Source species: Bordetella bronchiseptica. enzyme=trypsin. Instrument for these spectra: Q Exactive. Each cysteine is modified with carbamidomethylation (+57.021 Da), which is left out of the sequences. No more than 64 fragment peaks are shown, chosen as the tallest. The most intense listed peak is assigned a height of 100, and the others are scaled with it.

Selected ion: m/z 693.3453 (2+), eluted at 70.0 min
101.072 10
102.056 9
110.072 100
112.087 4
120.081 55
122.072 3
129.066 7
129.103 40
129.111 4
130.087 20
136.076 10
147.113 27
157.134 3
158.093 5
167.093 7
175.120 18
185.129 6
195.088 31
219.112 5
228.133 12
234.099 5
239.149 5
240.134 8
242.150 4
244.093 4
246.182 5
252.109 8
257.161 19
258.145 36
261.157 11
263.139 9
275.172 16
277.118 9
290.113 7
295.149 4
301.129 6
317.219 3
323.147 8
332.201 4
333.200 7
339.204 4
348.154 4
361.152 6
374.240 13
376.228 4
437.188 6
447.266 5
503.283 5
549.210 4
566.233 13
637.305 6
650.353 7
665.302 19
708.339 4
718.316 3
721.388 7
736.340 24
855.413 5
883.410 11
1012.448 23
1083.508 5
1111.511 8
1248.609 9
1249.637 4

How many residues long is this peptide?
The peptide has 13 residues.

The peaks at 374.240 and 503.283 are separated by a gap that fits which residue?
Here the gap is 129.043, a match for glutamate (E) with its residue mass of 129.043.

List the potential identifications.
HGGANEVAFEVQK (99%)

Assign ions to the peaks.
Imm-Q (101.072), Imm-E (102.056), Imm-H (110.072), Imm-F (120.081), internal-GA (129.066), y1-H2O+ (129.103), y1-NH3+ (130.087), y1+ (147.113), a2+ (167.093), b2+ (195.088), internal-AF (219.112), internal-VQ (228.133), b3-H2O+ (234.099), internal-NE (244.093), b3+ (252.109), y2-H2O+ (257.161), y2-NH3+ (258.145), y2+ (275.172), internal-FE (277.118), a4+ (295.149), b4+ (323.147), internal-AFE (348.154), y3+ (374.240), b5+ (437.188), y4+ (503.283), b6-NH3+ (549.210), b6+ (566.233), a7+ (637.305), y5+ (650.353), b7+ (665.302), a8+ (708.339), y6+ (721.388), b8+ (736.340), a9+ (855.413), b9+ (883.410), b10+ (1012.448), b11+ (1111.511)